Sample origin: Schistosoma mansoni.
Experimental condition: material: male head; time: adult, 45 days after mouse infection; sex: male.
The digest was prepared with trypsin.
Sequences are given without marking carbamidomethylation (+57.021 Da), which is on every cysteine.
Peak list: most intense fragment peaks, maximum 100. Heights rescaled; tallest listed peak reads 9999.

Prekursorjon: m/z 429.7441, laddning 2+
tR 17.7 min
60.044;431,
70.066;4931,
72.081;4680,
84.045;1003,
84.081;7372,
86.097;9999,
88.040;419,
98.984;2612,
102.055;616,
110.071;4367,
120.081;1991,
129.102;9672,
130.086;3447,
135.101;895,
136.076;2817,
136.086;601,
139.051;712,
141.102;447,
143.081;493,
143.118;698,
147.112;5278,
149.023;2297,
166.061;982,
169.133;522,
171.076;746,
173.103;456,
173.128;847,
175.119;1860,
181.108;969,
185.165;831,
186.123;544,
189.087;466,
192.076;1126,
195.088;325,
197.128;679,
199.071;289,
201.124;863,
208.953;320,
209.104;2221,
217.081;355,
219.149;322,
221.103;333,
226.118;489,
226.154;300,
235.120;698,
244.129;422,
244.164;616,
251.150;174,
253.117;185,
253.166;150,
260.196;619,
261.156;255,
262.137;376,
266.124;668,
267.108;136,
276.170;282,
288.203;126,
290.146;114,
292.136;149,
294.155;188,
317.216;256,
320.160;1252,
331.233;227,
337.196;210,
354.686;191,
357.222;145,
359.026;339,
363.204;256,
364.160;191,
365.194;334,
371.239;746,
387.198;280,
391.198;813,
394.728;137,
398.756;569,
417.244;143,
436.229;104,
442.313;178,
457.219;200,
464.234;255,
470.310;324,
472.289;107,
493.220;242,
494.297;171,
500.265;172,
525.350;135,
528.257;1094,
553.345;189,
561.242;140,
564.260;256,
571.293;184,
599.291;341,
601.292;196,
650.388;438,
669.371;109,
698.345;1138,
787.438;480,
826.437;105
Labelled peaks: immonium L/I at 86.097; y(1)-H2O at 129.102; immonium K-NH3 at 84.081; y(1) at 147.112; immonium V at 72.081; immonium H at 110.071; y(1)-NH3 at 130.086; immonium Y at 136.076; b(2) at 209.104; internal-GVY at 320.160; b(5) at 528.257; a(2) at 181.108; internal-GVYA at 391.198; b(3) at 266.124; y(2) at 260.196; y(7) at 787.438; y(6) at 650.388; b(6) at 599.291; b(4) at 365.194; y(3) at 331.233; a(4) at 337.196; internal-HGVY at 457.219; internal-HGV at 294.155; y(4) at 494.297
Peptide candidates:
- AHGVYAIK (confidence 99%)
PTMs: none
Chemical formula: C40H63N11O10
Calculated mass: 857.4759 Da
Bonds covered: 7 of 7
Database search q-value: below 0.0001
From protein: Dolichyl-diphosphooligosaccharide--protein glycosyltransferase subunit 2 (G4LWX4)
Precursor neutral mass: 857.474 Da
Order not shown by the fragments: none